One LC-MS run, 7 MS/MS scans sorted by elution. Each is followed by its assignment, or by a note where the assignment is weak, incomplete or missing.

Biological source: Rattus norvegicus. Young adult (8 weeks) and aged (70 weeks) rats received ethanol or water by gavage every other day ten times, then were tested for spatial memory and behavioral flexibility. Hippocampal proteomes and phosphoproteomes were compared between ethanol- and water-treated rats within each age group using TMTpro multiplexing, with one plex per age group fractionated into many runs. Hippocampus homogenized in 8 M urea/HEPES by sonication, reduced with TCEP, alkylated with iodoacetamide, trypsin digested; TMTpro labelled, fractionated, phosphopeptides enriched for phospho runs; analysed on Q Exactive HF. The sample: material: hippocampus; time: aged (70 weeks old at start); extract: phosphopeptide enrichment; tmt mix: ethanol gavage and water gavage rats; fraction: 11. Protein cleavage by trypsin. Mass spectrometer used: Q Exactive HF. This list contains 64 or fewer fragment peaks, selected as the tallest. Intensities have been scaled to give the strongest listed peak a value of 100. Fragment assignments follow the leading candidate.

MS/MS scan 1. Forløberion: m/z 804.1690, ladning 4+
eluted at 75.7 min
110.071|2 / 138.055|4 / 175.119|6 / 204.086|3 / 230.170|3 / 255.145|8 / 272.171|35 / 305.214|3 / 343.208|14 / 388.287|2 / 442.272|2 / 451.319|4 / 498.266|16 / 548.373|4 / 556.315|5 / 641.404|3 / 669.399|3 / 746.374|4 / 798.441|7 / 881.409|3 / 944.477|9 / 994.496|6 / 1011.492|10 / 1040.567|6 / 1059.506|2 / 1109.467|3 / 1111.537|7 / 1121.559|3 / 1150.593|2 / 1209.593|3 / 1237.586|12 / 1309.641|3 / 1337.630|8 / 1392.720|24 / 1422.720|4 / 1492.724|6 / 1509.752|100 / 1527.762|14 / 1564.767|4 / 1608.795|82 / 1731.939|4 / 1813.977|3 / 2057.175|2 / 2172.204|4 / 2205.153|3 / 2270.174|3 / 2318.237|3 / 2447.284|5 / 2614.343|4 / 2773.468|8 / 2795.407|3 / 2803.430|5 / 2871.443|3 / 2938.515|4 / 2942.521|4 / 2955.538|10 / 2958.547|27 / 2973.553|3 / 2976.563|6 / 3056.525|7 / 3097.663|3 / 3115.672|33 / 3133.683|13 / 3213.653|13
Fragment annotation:
| m/z | ion |
|---|---|
| 175.12 | y1 |
| 272.17 | y2 |
| 343.21 | y3 |
| 944.48 | y10 |
| 1059.51 | y11 |
| 442.27 | b1 |
| 556.32 | b2 |
| 669.40 | b3 |
| 798.44 | b4 |
| 1040.57 | b6 |
| 2270.17 | b13 |
| 2871.44 | b20 |
| 255.15 | y2-NH3 |
| 1813.98 | y15-H3PO4 |
| 2205.15 | y18-H3PO4 |
| 2318.24 | y19-H3PO4 |
| 2447.28 | y20-H3PO4 |
| 2057.18 | b12-H3PO4 |
| 2172.20 | b13-H3PO4 |
| 2773.47 | b20-H3PO4 |
| 641.40 | a3 |
| 3213.65 | prec |
| 110.07 | H immonium |
| 305.21 | whole tag |
Interpretation: (tmtpro)-HNIEIEYVPRK(tmtpro)S(ph)DAGISSADAPR
Confidence in the match: 99%
Chemical formula: C124[13C]14H224N35[15N]4O46P
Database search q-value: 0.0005
From protein: Leucine rich repeat neuronal 6A, isoform CRA_a (Lingo1, A6J4R0)
Organism: Rattus norvegicus
Order taken from the database: I5-E6, Y7-S12, A14-D20

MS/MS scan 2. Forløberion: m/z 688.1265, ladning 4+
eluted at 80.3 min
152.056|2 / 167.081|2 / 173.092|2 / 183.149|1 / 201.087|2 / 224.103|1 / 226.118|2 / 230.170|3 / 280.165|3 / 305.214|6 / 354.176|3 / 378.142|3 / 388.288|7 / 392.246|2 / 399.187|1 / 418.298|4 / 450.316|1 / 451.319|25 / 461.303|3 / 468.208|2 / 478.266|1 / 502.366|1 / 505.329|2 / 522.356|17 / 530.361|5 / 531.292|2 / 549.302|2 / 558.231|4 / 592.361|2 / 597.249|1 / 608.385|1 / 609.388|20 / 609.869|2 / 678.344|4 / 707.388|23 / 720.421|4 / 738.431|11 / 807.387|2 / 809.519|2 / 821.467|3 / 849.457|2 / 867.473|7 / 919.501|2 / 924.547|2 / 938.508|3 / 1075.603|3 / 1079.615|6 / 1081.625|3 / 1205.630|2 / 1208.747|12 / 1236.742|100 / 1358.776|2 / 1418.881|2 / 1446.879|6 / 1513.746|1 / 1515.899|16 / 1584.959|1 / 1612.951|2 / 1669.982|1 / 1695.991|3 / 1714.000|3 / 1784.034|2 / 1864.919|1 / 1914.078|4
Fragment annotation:
| m/z | ion |
|---|---|
| 451.32 | y1 |
| 522.36 | y2 |
| 609.39 | y3 |
| 738.43 | y4 |
| 867.47 | y5 |
| 938.51 | y6 |
| 1513.75 | y11 |
| 392.25 | b1 |
| 505.33 | b2 |
| 592.36 | b3 |
| 707.39 | b4 |
| 1236.74 | b6 |
| 1446.88 | b8 |
| 720.42 | y4-H2O |
| 849.46 | y5-H2O |
| 1205.63 | y9-H3PO4 |
| 924.55 | y12-H3PO4^2 |
| 609.87 | b6-H2O^2 |
| 1515.90 | b9-H3PO4 |
| 1612.95 | b10-H3PO4 |
| 1714.00 | b11-H3PO4 |
| 1914.08 | b13-H3PO4 |
| 1208.75 | a6 |
| 1418.88 | a8 |
| 173.09 | internal TA |
| 201.09 | internal AE |
| 378.14 | internal PLS(ph) |
| 399.19 | internal PTAE |
| 502.37 | internal PK(tmtpro)-CO |
| 530.36 | internal PK(tmtpro) |
| 305.21 | whole tag |
Interpretation: (tmtpro)-SLSDPK(tmtpro)PLS(ph)PTAEESAK(tmtpro)
Confidence in the match: 98%
Chemical formula: C99[13C]21H201N22[15N]6O41P
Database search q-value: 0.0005
From protein: Protein bassoon (Bsn, O88778)
Organism: Rattus norvegicus
Order taken from the database: P5-K6, P7-L8, S9-T11

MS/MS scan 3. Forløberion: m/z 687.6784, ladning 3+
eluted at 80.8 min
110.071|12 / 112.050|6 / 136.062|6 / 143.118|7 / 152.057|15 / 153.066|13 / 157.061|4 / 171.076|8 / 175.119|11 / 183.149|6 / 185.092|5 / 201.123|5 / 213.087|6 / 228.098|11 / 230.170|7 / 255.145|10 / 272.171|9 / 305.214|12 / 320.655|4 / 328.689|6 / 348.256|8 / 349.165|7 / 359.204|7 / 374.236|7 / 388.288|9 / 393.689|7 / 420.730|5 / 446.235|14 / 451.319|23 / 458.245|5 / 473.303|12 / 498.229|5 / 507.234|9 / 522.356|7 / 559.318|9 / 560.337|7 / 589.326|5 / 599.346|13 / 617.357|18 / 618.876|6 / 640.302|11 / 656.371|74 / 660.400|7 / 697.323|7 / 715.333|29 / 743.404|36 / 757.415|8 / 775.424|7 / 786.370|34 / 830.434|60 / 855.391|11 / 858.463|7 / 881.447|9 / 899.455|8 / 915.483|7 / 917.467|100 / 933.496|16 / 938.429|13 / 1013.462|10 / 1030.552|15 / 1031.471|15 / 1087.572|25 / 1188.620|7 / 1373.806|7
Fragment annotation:
| m/z | ion |
|---|---|
| 175.12 | y1 |
| 272.17 | y2 |
| 359.20 | y3 |
| 446.24 | y4 |
| 559.32 | y5 |
| 656.37 | y6 |
| 328.69 | y6^2 |
| 743.40 | y7 |
| 830.43 | y8 |
| 917.47 | y9 |
| 1030.55 | y10 |
| 1087.57 | y11 |
| 1188.62 | y12 |
| 715.33 | b4 |
| 786.37 | b5 |
| 1031.47 | b8 |
| 255.15 | y2-NH3 |
| 899.46 | y9-H2O |
| 473.30 | b2-H3PO4 |
| 560.34 | b3-H3PO4 |
| 640.30 | b3-H2O |
| 617.36 | b4-H3PO4 |
| 697.32 | b4-H2O |
| 775.42 | b6-H3PO4 |
| 855.39 | b6-H2O |
| 933.50 | b8-H3PO4 |
| 1013.46 | b8-H2O |
| 185.09 | internal SP |
| 201.12 | internal LS |
| 305.21 | whole tag |
Interpretation: (tmtpro)-S(ph)VSGASTGLSSSPLSSPR
Confidence in the match: 95%
Chemical formula: C76[13C]7H143N22[15N]2O34P
Order taken from the database: S1-G4

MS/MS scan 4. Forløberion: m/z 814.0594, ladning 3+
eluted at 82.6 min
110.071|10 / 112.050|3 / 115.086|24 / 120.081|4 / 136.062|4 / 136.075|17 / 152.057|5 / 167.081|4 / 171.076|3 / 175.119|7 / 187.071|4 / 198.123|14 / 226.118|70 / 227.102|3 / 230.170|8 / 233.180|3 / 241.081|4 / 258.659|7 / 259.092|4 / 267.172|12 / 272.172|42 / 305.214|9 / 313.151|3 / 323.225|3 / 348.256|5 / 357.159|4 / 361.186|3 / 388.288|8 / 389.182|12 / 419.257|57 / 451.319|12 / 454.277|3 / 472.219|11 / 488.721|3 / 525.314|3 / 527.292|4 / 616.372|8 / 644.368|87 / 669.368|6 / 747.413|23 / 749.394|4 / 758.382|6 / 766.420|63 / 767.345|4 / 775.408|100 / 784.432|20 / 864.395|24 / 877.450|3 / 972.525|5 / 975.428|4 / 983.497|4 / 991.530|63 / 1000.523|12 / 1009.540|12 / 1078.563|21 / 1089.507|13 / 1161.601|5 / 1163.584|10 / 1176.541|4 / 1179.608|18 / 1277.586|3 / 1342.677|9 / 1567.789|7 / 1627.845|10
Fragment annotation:
| m/z | ion |
|---|---|
| 175.12 | y1 |
| 272.17 | y2 |
| 767.35 | y7 |
| 864.40 | y8 |
| 1089.51 | y10 |
| 1176.54 | y11 |
| 1277.59 | y12 |
| 419.26 | b1 |
| 644.37 | b3 |
| 775.41 | b4 |
| 1000.52 | b6 |
| 1163.58 | b7 |
| 454.28 | y4-H3PO4 |
| 525.31 | y5-H3PO4 |
| 669.37 | y7-H3PO4 |
| 766.42 | y8-H3PO4 |
| 975.43 | y9-NH3 |
| 991.53 | y10-H3PO4 |
| 1078.56 | y11-H3PO4 |
| 1179.61 | y12-H3PO4 |
| 1342.68 | y13-H3PO4 |
| 1567.79 | y15-H3PO4 |
| 758.38 | b4-NH3 |
| 983.50 | b6-NH3 |
| 616.37 | a3 |
| 747.41 | a4 |
| 972.53 | a6 |
| 198.12 | internal PQ-CO |
| 226.12 | internal PQ |
| 313.15 | internal SPQ |
| 357.16 | internal PQM |
| 389.18 | internal PQY |
| 136.08 | Y immonium |
| 305.21 | whole tag |
Interpretation: (tmtpro)-NPQMPQYTSPQPGSALS(ph)PR
Confidence in the match: 99%
Chemical formula: C96[13C]7H164N27[15N]2O35PS
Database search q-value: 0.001
From protein: AT-rich interaction domain 1A (Arid1a, D4A3E3)
Organism: Rattus norvegicus
Order taken from the database: P2-Q3, P5-Q6, P10-Q11, G13-S17

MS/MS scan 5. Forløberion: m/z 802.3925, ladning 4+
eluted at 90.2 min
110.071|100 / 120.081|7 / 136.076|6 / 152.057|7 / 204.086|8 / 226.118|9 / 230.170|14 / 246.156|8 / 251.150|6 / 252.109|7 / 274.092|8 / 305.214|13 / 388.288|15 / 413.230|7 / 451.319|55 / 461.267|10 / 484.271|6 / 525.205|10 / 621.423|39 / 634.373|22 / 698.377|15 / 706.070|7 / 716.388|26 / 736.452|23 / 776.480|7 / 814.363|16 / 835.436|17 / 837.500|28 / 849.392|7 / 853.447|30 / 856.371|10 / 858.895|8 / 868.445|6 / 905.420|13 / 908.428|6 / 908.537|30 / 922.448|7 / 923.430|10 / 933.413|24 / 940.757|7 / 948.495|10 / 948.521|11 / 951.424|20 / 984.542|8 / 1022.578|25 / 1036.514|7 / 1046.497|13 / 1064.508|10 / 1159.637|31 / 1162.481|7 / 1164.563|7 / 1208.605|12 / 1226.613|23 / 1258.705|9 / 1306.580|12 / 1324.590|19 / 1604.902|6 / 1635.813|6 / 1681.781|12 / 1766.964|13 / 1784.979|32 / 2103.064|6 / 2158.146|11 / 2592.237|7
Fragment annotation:
| m/z | ion |
|---|---|
| 451.32 | y1 |
| 621.42 | y3 |
| 736.45 | y4 |
| 837.50 | y5 |
| 908.54 | y6 |
| 1022.58 | y7 |
| 1159.64 | y8 |
| 1258.71 | y9 |
| 1784.98 | y14 |
| 2158.15 | y17 |
| 525.21 | b6^2 |
| 1162.48 | b7 |
| 1766.96 | y14-H2O |
| 461.27 | b2-H3PO4 |
| 814.36 | b5-H3PO4 |
| 951.42 | b6-H3PO4 |
| 1064.51 | b7-H3PO4 |
| 1324.59 | b9-H3PO4 |
| 226.12 | internal PQ |
| 251.15 | internal HL |
| 252.11 | internal HN |
| 110.07 | H immonium |
| 305.21 | whole tag |
Interpretation: (tmtpro)-SS(ph)SS(ph)VHLMEPQTTVVHNATDGIK(tmtpro)
Confidence in the match: 30%
Close rivals: (tmtpro)-S(ph)SSS(ph)VHLMEPQTTVVHNATDGIK(tmtpro) (prob. 25%); (tmtpro)-SS(ph)S(ph)SVHLMEPQTTVVHNATDGIK(tmtpro) (prob. 15%); (tmtpro)-SSS(ph)S(ph)VHLMEPQTTVVHNATDGIK(tmtpro) (prob. 15%); other (prob. 15%)
The site of the modification is ambiguous.
From protein: Calcium/calmodulin-dependent protein kinase type II subunit gamma (Camk2g, P11730)
Organism: Rattus norvegicus

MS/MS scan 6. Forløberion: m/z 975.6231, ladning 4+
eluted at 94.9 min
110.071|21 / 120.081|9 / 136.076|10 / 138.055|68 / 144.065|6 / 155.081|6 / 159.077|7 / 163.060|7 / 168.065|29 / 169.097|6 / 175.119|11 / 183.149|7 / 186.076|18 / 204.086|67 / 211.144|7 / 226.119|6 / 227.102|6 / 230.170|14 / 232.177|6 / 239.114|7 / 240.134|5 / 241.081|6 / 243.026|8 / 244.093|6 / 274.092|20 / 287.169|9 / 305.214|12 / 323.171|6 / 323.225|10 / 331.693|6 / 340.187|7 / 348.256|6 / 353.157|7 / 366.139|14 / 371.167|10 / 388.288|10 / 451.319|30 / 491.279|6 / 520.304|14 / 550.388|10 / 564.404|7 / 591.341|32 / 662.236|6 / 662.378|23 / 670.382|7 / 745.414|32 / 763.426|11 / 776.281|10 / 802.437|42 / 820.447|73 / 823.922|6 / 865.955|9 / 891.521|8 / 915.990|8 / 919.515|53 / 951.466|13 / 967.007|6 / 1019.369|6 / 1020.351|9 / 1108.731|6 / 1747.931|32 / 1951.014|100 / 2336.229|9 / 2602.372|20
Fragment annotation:
| m/z | ion |
|---|---|
| 371.17 | y3 |
| 662.24 | y5 |
| 776.28 | y6 |
| 1019.37 | y8 |
| 520.30 | b3 |
| 591.34 | b4 |
| 662.38 | b5 |
| 763.43 | b6 |
| 820.45 | b7 |
| 919.52 | b8 |
| 353.16 | y3-H2O |
| 745.41 | b6-H2O |
| 802.44 | b7-H2O |
| 891.52 | a8 |
| 340.19 | internal PLE |
| 110.07 | H immonium |
| 305.21 | whole tag |
Interpretation: (tmtpro)-GASAATGVPLES(ph)DEDS(ph)NDNDNDLENENC(cam)MHTN
Confidence in the match: 90%
Chemical formula: C140[13C]7H230N42[15N]2O72P2S2
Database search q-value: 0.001
From protein: Ubiquitin carboxyl-terminal hydrolase 15 (Usp15, Q9R085)
Organism: Rattus norvegicus
Order taken from the database: G1-S3, P9-E24, N25-E26, C28-M29, H30-N32

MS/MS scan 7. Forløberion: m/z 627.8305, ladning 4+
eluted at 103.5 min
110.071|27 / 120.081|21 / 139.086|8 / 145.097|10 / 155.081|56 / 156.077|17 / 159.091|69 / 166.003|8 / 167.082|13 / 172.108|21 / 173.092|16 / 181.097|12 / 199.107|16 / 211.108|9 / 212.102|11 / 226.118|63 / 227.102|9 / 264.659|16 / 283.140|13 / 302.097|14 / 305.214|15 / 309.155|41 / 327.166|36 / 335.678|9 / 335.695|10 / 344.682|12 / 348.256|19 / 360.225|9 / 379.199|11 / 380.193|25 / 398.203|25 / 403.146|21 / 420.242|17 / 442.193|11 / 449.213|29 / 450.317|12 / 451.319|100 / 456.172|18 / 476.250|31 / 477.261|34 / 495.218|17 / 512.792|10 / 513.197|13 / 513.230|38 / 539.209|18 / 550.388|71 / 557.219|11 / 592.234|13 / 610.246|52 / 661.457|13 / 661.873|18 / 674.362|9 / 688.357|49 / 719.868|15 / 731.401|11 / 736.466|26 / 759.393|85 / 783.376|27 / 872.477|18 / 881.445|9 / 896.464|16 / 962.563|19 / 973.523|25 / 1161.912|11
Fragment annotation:
| m/z | ion |
|---|---|
| 451.32 | y1 |
| 550.39 | y2 |
| 736.47 | y3 |
| 962.56 | y5 |
| 719.87 | y9^2 |
| 420.24 | b1 |
| 477.26 | b2 |
| 688.36 | b4 |
| 759.39 | b5 |
| 872.48 | b6 |
| 973.52 | b7 |
| 360.23 | y3-NH3^2 |
| 731.40 | a5 |
| 283.14 | internal PNA |
| 159.09 | W immonium |
| 305.21 | whole tag |
Interpretation: (tmtpro)-DGPNALTPPPTT(ph)PEWVK(tmtpro)
Confidence in the match: 65%
Close rivals: (tmtpro)-DGPNALTPPPT(ph)TPEWVK(tmtpro) (prob. 30%)
The site of the modification is ambiguous.